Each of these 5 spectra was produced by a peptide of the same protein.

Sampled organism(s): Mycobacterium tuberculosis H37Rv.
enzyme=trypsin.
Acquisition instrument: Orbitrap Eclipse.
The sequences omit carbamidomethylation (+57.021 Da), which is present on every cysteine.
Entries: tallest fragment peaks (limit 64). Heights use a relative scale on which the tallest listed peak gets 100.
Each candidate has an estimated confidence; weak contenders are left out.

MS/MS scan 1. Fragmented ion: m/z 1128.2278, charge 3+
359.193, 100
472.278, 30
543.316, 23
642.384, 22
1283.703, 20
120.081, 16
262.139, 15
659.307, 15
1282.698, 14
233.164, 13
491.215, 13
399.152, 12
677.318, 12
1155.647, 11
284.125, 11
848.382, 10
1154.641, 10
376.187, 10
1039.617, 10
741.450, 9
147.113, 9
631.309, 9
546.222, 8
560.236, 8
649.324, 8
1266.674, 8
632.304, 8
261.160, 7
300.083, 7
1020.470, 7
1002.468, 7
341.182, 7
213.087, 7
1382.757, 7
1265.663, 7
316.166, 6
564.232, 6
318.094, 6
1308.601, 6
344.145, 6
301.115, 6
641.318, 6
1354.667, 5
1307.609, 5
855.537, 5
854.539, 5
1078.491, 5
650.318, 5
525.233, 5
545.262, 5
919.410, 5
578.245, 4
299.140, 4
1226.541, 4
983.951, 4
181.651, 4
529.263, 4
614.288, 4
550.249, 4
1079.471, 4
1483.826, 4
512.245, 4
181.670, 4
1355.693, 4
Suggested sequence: FLDDSVPLSSGSFGDATGFTVQDGQLVVALPDK
Assignment confidence: 0.99
Interpreted peaks:
120.081 → Imm-F
147.113 → y1
213.087 → internal PD
233.164 → a2
261.160 → b2
262.139 → y2
300.083 → internal DDS-18
301.115 → internal QDG
318.094 → internal DDS
341.182 → y3-18
344.145 → internal LDD
359.193 → y3
376.187 → b3
472.278 → y4
491.215 → b4
529.263 → internal PLSSGS
543.316 → y5
550.249 → a5
560.236 → b5-18
578.245 → b5
642.384 → y6
649.324 → a6
659.307 → b6-18
677.318 → b6
741.450 → y7
854.539 → y8
855.537 → y8 13C
1039.617 → y10
1154.641 → y11
1155.647 → y11 13C
1265.663 → y12-17
1266.674 → y12-17 13C
1282.698 → y12
1283.703 → y12 13C

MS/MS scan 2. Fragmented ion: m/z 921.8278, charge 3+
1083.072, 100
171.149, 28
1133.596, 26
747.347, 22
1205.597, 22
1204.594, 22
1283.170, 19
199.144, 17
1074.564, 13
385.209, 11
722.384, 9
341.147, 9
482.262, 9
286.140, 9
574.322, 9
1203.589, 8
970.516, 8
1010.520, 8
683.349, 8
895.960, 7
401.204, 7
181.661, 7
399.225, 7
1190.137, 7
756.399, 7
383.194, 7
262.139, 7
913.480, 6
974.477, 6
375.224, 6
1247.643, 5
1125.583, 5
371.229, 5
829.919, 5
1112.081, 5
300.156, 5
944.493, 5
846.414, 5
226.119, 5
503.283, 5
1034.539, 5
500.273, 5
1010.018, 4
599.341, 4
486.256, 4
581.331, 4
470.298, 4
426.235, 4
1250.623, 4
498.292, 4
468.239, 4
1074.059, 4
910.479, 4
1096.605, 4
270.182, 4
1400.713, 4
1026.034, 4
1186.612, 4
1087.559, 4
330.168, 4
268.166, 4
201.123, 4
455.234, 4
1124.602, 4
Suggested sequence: VVADLTPQNQALLNARDELQAQIDK
Assignment confidence: 0.99
Interpreted peaks:
171.149 → a2
199.144 → b2
226.119 → internal PQ
262.139 → y2
270.182 → b3
286.140 → internal VAD
300.156 → internal ADL
330.168 → internal DLT
375.224 → y3
385.209 → b4
399.225 → y7-18^2
401.204 → internal ADLT
470.298 → a5
486.256 → y4-17
498.292 → b5
503.283 → y4
574.322 → y5
581.331 → b6-18
599.341 → b6
910.479 → b17^2
970.516 → y17^2
1026.034 → y18-17^2
1034.539 → y18^2
1074.059 → y19-18^2
1074.564 → y19-17^2
1083.072 → y19^2
1133.596 → y20^2
1186.612 → b22-17^2
1190.137 → y21^2
1247.643 → y22^2
1283.170 → y23^2
1400.713 → y12

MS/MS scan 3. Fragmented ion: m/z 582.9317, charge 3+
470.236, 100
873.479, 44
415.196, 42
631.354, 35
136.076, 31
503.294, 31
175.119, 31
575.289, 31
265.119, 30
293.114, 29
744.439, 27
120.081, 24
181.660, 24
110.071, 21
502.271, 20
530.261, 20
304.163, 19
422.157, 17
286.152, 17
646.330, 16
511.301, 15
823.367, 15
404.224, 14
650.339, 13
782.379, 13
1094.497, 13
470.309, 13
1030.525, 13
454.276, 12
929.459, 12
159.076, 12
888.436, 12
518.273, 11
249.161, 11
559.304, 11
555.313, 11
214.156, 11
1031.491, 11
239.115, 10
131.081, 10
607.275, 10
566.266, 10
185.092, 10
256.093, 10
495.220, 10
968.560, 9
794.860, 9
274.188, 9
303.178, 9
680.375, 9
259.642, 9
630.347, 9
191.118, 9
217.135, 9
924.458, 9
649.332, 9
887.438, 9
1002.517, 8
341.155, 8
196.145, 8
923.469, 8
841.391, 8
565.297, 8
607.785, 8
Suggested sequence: TGDEIHTSMEAGPM(+15.99)VR
Assignment confidence: 0.90
Next best: TGDEIHTSM(+15.99)EAGPMVR (0.10)
Interpreted peaks, taking the likeliest candidate:
110.071 → Imm-H
131.081 → a2
159.076 → b2
175.119 → y1
256.093 → b3-18
259.642 → y4^2
274.188 → y2
454.276 → y4-64
511.301 → y5-64
518.273 → y4
607.275 → y11-18^2
646.330 → y6
794.860 → y14^2
823.367 → y15^2
1094.497 → y10
Likely also present: YEELQVTAGR, charge 2, m/z 583.30; its peaks: b2 293.114, y3 303.178, y4 404.224, b3 422.157, y5 503.294, y6 631.354, y7 744.439, y8 873.479, y9 1002.517

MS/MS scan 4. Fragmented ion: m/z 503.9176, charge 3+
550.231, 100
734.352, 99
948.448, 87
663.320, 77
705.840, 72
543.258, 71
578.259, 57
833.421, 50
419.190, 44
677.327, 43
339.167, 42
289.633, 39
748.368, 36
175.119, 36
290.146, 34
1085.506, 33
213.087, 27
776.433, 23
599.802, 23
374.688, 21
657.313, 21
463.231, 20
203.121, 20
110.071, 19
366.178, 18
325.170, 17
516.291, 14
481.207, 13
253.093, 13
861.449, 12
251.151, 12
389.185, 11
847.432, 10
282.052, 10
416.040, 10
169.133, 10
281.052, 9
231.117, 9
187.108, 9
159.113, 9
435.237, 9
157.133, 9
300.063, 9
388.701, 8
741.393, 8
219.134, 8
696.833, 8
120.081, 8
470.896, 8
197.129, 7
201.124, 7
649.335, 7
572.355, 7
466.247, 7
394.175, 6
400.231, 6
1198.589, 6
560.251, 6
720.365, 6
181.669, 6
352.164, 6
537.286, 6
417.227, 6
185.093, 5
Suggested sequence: VPDIHDVALMEDR
Assignment confidence: 0.99
Interpreted peaks:
110.071 → Imm-H
169.133 → a2
175.119 → y1
185.093 → internal PD-28
197.129 → b2
213.087 → internal PD
251.151 → internal IH
253.093 → internal HD
290.146 → y2
339.167 → b6^2
352.164 → internal HDV
366.178 → internal DIH
388.701 → b7^2
419.190 → y3
463.231 → internal PDIH
470.896 → y12^3
481.207 → internal DIHD
543.258 → y9^2
550.231 → y4
578.259 → internal PDIHD
599.802 → y10^2
649.335 → a6
657.313 → y11^2
663.320 → y5
677.327 → b6
696.833 → y12-18^2
705.840 → y12^2
734.352 → y6
833.421 → y7
847.432 → b8
948.448 → y8
1085.506 → y9
1198.589 → y10

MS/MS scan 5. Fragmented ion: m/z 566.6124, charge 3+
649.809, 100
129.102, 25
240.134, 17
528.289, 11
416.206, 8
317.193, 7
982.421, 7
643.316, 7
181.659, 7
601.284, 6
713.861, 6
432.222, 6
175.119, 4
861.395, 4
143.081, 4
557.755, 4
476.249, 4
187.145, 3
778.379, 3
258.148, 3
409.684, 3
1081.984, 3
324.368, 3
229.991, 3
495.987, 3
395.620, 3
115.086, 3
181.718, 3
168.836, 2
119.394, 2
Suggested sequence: AAEKPAPSDRAGDDAAR
Assignment confidence: 0.99
Interpreted peaks:
115.086 → a2
143.081 → b2
175.119 → y1
240.134 → b5-18^2
258.148 → internal EK
317.193 → y3
416.206 → y8^2
432.222 → y4
601.284 → y12^2
649.809 → y13^2
713.861 → y14^2
778.379 → y15^2

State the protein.
Malate synthase G (glcB, P9WK17).

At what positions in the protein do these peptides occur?
VVADLTPQNQALLNARDELQAQIDK (42-66), FLDDSVPLSSGSFGDATGFTVQDGQLVVALPDK (175-207), TGDEIHTSMEAGPMVR (464-479), VPDIHDVALMEDR (622-634), AAEKPAPSDRAGDDAAR (725-741).

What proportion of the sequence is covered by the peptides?
Covered residues: 104/741 (14%).